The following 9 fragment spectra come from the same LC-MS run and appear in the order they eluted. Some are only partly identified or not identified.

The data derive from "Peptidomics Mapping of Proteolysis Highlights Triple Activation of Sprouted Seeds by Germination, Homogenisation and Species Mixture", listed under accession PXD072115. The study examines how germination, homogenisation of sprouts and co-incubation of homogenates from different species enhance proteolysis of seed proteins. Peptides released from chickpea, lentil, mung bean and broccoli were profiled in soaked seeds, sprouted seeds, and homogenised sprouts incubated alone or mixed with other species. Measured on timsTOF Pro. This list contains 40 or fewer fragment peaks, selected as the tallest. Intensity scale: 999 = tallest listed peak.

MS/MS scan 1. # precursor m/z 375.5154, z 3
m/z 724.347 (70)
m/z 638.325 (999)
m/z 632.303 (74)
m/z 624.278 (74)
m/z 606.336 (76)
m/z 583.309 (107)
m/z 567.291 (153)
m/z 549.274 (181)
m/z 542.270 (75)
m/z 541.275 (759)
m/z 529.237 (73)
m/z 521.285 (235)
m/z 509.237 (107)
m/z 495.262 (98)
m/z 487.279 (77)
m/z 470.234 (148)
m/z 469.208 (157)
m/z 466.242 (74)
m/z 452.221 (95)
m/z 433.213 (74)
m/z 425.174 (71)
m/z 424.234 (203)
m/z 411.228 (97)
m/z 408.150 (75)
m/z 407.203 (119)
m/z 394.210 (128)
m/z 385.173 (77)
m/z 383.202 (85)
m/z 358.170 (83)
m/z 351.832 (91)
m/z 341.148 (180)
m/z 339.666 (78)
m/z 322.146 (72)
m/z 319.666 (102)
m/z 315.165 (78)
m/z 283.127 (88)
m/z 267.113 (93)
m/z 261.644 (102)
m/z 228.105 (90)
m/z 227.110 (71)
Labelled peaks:
* 638.33 = y6
* 541.28 = y5
* 549.27 = int(PGKEH)
* 341.15 = b3-H2O
* 469.21 = b4-H2O
* 509.24 = b9-H2O^2
* 319.67 = y6^2
* 315.17 = int(GKE)
* 466.24 = y4-H2O
* 227.11 = y2
Leading candidate: QETQPGKEHA
Est. probability: 85%
Not ruled out: -
Modifications: none
Elemental formula: C46H73N15O18
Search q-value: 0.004

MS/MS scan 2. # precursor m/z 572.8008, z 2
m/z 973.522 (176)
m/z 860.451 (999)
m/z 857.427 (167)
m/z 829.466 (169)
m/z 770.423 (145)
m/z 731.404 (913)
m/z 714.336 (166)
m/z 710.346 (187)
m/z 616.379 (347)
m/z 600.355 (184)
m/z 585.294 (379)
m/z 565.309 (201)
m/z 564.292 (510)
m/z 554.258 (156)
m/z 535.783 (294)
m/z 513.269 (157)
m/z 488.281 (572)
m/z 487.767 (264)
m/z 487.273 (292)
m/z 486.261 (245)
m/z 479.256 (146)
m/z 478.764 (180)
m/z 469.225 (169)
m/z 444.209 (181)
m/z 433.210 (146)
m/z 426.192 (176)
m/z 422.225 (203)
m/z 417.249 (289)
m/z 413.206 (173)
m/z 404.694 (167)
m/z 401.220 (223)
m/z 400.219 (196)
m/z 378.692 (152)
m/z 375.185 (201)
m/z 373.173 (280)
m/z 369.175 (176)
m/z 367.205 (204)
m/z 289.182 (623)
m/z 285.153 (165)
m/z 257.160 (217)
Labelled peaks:
* 860.45 = y8
* 731.40 = y7
* 289.18 = y3
* 488.28 = y5
* 564.29 = prec-NH3^2
* 616.38 = y6
* 535.78 = y10-NH3^2
* 487.27 = y9^2
* 417.25 = y4
* 373.17 = int(EDK)
* 257.16 = a3
* 400.22 = y4-NH3
* 710.35 = b7-H2O
* 444.21 = int(EDKA)
* 478.76 = y9-NH3^2
* 973.52 = y9
* 285.15 = b3
Leading candidate: GNIEDKAQAAK
Est. probability: 99%
Not ruled out: -
Modifications: none
Elemental formula: C47H81N15O18
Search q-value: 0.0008

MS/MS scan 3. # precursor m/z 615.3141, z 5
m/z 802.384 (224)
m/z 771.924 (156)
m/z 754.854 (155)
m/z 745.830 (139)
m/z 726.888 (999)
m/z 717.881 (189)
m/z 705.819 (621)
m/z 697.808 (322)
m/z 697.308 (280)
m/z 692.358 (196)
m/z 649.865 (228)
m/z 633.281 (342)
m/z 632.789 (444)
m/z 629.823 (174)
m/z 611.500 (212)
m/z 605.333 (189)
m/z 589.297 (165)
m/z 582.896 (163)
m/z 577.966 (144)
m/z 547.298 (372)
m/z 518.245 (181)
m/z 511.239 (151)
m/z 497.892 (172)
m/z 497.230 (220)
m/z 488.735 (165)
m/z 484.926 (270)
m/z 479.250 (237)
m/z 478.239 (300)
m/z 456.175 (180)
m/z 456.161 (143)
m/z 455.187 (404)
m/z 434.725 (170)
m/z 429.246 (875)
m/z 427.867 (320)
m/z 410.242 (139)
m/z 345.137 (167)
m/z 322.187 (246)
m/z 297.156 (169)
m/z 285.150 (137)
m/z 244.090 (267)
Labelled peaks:
* 726.89 = y13^2
* 429.25 = y4
* 705.82 = b12^2
* 632.79 = b11-NH3^2
* 455.19 = b4-H2O
* 547.30 = int(PQAIH)
* 697.81 = b12-NH3^2 isotope
* 427.87 = b11^3
* 478.24 = int(PDHK)
* 697.31 = b12-NH3^2
* 484.93 = y13^3
* 244.09 = b2
* 322.19 = int(AIH)
* 802.38 = b14-NH3^2
* 717.88 = y13-H2O^2
* 605.33 = y11-H2O^2
* 456.18 = b4-NH3
* 297.16 = int(PQA)
* 345.14 = b3
* 511.24 = b9^2
* 410.24 = int(LPQA)
* 745.83 = b13-NH3^2
Leading candidate: QDTQPGKEHLM[+15.9949]EPLPQAIHPDHKPANK
Est. probability: 90%
Not ruled out: -
Modifications: oxidation on M11
Elemental formula: C133H210N40O42S
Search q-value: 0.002

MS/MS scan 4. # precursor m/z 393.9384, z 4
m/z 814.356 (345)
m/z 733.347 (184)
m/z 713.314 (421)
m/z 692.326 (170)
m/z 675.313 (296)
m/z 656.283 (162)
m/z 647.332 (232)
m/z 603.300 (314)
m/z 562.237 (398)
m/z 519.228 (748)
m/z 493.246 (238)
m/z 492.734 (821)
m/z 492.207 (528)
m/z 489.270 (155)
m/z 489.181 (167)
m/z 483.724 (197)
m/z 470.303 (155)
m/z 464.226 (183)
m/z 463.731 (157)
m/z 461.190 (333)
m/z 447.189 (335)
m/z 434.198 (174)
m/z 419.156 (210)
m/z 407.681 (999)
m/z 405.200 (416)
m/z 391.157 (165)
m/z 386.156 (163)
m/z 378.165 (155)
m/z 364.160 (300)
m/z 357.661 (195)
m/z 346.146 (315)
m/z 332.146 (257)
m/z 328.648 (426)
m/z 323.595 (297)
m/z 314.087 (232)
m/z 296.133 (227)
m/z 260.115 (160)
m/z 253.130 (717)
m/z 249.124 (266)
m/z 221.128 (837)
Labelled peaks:
* 407.68 = y7^2
* 221.13 = a2
* 492.73 = y9^2
* 519.23 = y4
* 253.13 = y2
* 492.21 = b4
* 328.65 = y5^2
* 713.31 = y6
* 814.36 = y7
* 461.19 = int(GHHE)
* 364.16 = y3-H2O
* 249.12 = b2
* 332.15 = int(GHH)
* 296.13 = int(TGH)
* 483.72 = y9-H2O^2
* 464.23 = y8^2
* 391.16 = int(FEN)
* 656.28 = y5
* 260.12 = y4^2
* 378.17 = b3
Leading candidate: TFENPGLTGHHEPH
Est. probability: 90%
Not ruled out: -
Modifications: none
Elemental formula: C69H97N21O22
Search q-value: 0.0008

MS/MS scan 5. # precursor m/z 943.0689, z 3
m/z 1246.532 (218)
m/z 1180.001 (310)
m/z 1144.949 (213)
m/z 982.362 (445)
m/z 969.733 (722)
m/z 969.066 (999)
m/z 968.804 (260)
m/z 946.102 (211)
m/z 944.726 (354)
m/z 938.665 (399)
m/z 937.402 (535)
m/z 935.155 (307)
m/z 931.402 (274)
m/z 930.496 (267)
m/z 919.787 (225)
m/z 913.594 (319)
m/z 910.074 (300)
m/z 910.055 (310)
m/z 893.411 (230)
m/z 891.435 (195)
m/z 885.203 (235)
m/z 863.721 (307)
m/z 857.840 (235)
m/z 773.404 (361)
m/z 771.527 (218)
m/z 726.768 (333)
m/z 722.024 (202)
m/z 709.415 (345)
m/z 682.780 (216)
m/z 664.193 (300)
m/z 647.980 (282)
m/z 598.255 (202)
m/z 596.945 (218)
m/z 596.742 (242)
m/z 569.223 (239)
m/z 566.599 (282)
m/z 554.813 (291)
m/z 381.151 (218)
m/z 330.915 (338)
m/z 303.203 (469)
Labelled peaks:
* 937.40 = prec-NH3^3
* 303.20 = y3
* 682.78 = b15^2
* 598.26 = b7
* 891.44 = y11
Leading candidate: THTGSGGGTGDDYGTYNTHGGGGGMTGAVGK
Est. probability: 50%
Not ruled out: -

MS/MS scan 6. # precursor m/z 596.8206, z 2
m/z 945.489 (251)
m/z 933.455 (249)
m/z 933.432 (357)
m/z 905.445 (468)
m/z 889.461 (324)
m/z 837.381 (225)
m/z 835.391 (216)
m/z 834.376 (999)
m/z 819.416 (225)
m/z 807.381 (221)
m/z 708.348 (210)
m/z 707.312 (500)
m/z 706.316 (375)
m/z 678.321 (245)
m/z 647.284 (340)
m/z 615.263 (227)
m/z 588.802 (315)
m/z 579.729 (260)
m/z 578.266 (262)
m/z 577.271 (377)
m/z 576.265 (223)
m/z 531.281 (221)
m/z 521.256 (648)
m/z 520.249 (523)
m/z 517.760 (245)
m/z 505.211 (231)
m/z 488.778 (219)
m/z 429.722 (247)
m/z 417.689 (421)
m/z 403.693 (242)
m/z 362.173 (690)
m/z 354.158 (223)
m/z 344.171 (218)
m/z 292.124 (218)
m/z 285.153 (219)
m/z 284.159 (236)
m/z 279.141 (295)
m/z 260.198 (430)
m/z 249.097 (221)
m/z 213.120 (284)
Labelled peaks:
* 834.38 = b7
* 520.25 = b4
* 905.45 = a8
* 260.20 = y2
* 417.69 = b7^2
* 577.27 = b5
* 706.32 = b6
* 933.43 = b8
* 889.46 = y8
* 678.32 = a6
Leading candidate: FRTDGEQVLK
Est. probability: 99%
Not ruled out: -
Modifications: none
Elemental formula: C52H85N15O17
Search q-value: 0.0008

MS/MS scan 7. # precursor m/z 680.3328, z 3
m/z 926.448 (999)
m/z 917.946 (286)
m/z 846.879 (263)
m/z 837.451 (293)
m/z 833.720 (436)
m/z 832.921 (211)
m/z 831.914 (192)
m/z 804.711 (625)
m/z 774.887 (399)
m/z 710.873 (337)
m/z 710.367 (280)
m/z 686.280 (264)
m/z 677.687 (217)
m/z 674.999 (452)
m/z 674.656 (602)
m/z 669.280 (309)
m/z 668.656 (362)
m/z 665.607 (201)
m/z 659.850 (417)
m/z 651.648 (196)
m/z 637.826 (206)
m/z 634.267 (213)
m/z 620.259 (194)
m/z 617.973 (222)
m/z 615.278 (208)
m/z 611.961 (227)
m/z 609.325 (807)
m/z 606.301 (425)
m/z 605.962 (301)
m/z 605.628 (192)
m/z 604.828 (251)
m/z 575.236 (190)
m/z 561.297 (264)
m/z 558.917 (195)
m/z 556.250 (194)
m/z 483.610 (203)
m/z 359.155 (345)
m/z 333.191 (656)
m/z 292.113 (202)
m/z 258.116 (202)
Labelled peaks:
* 609.33 = y10^2
* 333.19 = y2
* 674.66 = prec-NH3^3
* 659.85 = y11^2
* 774.89 = y13^2
* 359.16 = b4-H2O
* 710.87 = y12^2 isotope
* 710.37 = y12^2
* 561.30 = y4
* 620.26 = b6
* 831.91 = y14^2
Leading candidate: STSTNETTPFANARIDWK
Est. probability: 90%
Not ruled out: -
Modifications: none
Elemental formula: C88H135N25O31
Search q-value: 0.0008

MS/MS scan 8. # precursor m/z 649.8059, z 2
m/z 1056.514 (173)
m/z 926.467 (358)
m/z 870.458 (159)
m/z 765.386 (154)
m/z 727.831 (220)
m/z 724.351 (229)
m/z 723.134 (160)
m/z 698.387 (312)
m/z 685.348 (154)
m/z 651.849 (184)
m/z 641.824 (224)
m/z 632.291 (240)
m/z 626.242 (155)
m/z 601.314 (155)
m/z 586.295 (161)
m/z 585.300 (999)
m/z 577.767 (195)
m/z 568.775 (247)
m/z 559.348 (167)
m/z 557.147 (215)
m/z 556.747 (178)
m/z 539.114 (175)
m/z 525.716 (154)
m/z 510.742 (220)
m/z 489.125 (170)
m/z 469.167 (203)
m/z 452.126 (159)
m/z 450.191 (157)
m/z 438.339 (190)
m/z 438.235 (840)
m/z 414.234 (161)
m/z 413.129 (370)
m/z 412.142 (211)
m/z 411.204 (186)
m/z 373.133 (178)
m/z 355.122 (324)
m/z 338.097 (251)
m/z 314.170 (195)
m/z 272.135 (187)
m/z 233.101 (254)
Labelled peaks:
* 585.30 = y5
* 438.24 = y4
* 413.13 = b4-NH3
* 926.47 = y9
* 355.12 = b3-H2O
* 698.39 = y6
* 412.14 = b4-H2O
* 469.17 = b5-H2O
* 373.13 = b3
Leading candidate: ENEGGNIFSGFK
Est. probability: 90%
Not ruled out: -
Modifications: none
Elemental formula: C57H83N15O20
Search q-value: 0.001

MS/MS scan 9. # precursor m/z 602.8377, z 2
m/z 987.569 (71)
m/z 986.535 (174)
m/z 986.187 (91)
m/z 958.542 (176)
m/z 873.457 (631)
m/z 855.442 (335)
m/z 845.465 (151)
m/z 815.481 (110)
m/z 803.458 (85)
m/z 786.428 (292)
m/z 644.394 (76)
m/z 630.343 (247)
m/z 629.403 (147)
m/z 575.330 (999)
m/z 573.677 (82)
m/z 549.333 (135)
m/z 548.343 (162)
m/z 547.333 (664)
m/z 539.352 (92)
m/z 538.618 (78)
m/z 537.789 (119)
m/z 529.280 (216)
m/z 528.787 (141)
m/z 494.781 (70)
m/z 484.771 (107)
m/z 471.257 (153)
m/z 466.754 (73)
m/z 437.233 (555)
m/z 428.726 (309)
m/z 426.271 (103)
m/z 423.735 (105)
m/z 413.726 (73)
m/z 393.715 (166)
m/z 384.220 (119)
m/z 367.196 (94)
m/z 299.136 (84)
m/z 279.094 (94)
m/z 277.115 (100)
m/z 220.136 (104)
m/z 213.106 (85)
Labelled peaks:
* 575.33 = b5
* 547.33 = a5
* 873.46 = b8
* 437.23 = b8^2
* 855.44 = b8-H2O
* 428.73 = b8-NH3^2
* 786.43 = b7
* 630.34 = y6
* 958.54 = a9
* 986.54 = b9
* 393.72 = b7^2
* 845.47 = a8
* 528.79 = b10-NH3^2
* 484.77 = b9-H2O^2
* 299.14 = int(PNS)
Leading candidate: TFRGIPNSISI
Est. probability: 90%
Not ruled out: -
Modifications: none
Elemental formula: C54H89N15O16
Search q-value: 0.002